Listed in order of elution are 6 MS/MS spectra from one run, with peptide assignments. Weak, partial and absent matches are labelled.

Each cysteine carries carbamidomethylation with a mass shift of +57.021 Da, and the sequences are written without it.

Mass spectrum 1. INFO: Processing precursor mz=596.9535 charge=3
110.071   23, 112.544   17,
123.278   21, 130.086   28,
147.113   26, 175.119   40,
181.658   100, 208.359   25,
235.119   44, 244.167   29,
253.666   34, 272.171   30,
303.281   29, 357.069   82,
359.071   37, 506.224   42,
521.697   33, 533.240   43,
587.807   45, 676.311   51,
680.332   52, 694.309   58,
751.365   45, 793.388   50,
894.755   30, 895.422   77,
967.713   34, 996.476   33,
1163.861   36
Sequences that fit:
  HPAAESTVTGSASDM[Oxidation]LAK | 0.90
Assignments: 895.422: y9, 694.309: b7, 680.332: y6, 676.311: b7-H2O, 793.388: b8, 751.365: y7, 235.119: b2, 996.476: y10, 130.086: y1-NH3, 147.113: y1, 110.071: imm. H

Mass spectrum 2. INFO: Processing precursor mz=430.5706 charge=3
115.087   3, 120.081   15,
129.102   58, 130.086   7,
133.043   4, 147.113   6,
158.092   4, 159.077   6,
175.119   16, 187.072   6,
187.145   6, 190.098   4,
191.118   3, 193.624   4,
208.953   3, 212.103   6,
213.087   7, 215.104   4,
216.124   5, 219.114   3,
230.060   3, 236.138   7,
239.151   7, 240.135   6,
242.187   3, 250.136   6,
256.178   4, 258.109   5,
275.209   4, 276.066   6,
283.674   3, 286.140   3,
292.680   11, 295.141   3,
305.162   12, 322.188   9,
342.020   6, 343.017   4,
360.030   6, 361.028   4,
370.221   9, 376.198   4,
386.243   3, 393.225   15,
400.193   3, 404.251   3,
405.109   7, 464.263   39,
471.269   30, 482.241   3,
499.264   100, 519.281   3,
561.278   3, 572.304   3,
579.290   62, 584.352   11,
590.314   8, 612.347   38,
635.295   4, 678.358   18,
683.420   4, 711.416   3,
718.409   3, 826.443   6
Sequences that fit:
  VRNEIVDAAFR | 0.99
Assignments: 499.264: b4, 579.290: y5, 464.263: y4, 612.347: b5, 471.269: a4, 678.358: y6, 175.119: y1, 393.225: y3, 120.081: b2-NH3 2+, 305.162: y2-NH3, 584.352: a5, 322.188: y2, 370.221: b3, 239.151: b2-NH3, 187.072: int DA, 826.443: b7, 159.077: int DA-CO, 250.136: b4 2+, 258.109: int DAA, 256.178: b2, 683.420: a6, 158.092: y1-NH3, 376.198: y3-NH3, 215.104: int VD, 561.278: y5-H2O, 482.241: b4-NH3, 191.118: int AF-CO, 711.416: b6, 400.193: int RNE, 286.140: int VDA, 219.114: int AF

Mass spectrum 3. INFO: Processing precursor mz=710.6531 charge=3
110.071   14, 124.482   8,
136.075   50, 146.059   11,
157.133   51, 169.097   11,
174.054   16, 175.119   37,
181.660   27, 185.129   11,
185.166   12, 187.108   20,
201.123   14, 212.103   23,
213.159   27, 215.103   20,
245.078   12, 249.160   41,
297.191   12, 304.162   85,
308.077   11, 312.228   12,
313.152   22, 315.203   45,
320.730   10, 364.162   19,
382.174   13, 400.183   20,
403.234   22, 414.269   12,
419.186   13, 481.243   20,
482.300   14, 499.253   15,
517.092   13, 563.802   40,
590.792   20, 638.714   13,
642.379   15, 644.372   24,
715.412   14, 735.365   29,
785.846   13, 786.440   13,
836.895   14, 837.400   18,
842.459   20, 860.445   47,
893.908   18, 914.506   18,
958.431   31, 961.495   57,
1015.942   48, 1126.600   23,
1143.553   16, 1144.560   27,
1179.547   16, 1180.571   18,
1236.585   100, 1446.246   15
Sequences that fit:
  VDEDSDVDRDMLAHIDER | 0.90
Assignments: 304.162: y2, 1015.942: y17 2+, 175.119: y1, 958.431: y16 2+, 735.365: y12 2+, 215.103: b2, 187.108: a2, 893.908: y15 2+, 110.071: imm. H, 419.186: y3
Probable co-eluting peptide: YLDDAAELDVPAK, 2+, precursor 710.36. Ions: 315.203: y3, 414.269: y4, 642.379: y6, 842.459: y8, 1143.553: y11

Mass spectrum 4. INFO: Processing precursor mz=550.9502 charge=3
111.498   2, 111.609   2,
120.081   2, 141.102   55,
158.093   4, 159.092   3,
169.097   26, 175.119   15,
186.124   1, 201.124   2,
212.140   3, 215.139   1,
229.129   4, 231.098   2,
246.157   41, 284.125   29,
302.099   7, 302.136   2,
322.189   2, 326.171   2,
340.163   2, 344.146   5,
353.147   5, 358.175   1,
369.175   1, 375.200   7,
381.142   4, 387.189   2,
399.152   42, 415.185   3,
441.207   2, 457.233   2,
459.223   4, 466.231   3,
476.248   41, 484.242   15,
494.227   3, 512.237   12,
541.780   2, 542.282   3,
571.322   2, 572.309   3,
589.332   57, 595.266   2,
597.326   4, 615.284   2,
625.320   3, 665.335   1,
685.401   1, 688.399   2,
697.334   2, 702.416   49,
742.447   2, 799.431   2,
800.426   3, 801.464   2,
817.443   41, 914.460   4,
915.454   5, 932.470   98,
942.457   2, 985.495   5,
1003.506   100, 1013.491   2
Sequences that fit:
  HGQANSWQSLAGIGPK | 0.60
  another sequence or form | 0.40
Assignments: 159.092: imm. W, 572.309: y11 2+, 742.447: y8, 595.266: b6

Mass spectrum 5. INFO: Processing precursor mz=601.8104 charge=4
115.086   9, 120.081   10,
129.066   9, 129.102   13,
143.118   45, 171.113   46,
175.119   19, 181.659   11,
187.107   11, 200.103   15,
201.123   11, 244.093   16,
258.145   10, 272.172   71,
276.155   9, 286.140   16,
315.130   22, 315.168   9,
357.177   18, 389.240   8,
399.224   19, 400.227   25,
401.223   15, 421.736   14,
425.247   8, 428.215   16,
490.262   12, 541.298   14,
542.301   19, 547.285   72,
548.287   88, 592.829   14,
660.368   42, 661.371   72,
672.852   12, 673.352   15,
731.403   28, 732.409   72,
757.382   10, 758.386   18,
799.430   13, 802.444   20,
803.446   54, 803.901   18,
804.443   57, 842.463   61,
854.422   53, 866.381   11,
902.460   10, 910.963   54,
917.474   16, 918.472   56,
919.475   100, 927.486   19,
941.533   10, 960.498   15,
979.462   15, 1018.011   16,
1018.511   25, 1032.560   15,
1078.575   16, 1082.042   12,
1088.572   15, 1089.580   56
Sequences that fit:
  VAAGADVLTFDHEHVPNELLEK | 0.99
Assignments: 842.463: y7, 910.963: y15 2+, 854.422: y14 2+, 171.113: b2, 143.118: a2, 1018.511: y17 2+ iso1, 315.130: int AGAD, 927.486: b10-H2O, 803.901: y13 2+, 357.177: int NEL, 244.093: int GAD, 1018.011: y17 2+, 286.140: int ADV, 960.498: y16 2+, 200.103: int AAG, 673.352: y11 2+ iso1, 421.736: y7 2+, 129.102: y1-H2O, 672.852: y11 2+, 1082.042: y19 2+, 120.081: imm. F, 258.145: y2-H2O, 941.533: y8, 276.155: y2, 389.240: y3
Probable co-eluting peptide: LGLDAALGSIDR, 2+, precursor 600.83. Ions: 175.119: y1, 399.224: b4, 490.262: y4, 541.298: b6, 547.285: y5, 660.368: y6, 731.403: y7, 802.444: y8, 917.474: y9

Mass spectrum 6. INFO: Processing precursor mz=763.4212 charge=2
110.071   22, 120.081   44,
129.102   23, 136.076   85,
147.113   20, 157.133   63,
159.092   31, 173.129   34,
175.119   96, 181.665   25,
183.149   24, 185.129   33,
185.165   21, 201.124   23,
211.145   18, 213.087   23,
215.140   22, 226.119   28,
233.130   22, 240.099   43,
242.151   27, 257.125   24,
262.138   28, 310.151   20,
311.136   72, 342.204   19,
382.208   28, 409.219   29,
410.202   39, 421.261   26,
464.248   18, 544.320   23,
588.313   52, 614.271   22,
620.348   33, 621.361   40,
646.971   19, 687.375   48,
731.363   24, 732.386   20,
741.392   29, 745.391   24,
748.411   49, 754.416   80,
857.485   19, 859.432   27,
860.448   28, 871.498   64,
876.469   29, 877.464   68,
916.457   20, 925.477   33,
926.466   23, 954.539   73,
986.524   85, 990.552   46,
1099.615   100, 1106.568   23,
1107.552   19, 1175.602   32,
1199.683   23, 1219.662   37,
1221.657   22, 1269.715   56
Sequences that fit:
  QQAVIDALVGAGLDR | 0.99
Assignments: 1099.615: y11, 175.119: y1, 986.524: y10, 754.416: parent-H2O 2+, 311.136: b3-NH3, 871.498: y9, 1269.715: y13, 588.313: y6, 687.375: y7, 240.099: b2-NH3, 410.202: b4-NH3, 1219.662: b13-NH3, 409.219: b4-H2O, 242.151: int AGL, 257.125: b2, 1106.568: b12-NH3, 310.151: b3-H2O

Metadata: The sample was obtained from Mycobacterium tuberculosis H37Rv. The protease here was trypsin. Instrument = Orbitrap Eclipse.